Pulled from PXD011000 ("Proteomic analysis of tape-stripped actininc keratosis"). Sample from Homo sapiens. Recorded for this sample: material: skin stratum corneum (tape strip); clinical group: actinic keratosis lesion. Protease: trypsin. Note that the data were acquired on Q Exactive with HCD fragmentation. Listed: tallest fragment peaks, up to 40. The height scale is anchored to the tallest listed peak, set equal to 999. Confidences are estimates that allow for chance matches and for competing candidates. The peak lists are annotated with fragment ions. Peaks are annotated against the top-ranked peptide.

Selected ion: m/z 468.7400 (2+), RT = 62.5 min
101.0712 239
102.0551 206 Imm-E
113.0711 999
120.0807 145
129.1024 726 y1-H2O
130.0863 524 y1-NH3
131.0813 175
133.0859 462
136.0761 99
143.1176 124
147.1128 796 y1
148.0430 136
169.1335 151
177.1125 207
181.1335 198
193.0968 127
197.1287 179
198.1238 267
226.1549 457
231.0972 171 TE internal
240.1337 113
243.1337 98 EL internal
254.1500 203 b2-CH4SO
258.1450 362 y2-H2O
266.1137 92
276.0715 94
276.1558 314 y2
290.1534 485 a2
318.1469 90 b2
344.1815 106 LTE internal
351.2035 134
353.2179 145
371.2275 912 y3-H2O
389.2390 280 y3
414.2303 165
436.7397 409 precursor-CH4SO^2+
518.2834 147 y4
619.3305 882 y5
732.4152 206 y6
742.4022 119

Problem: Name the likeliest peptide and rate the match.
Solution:
* (cam)-M(ox)LTELEK	good

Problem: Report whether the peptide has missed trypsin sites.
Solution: None were missed.

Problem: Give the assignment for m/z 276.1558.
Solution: m/z 276.1558 = y2; the last 2 residues (EK), charge 1+.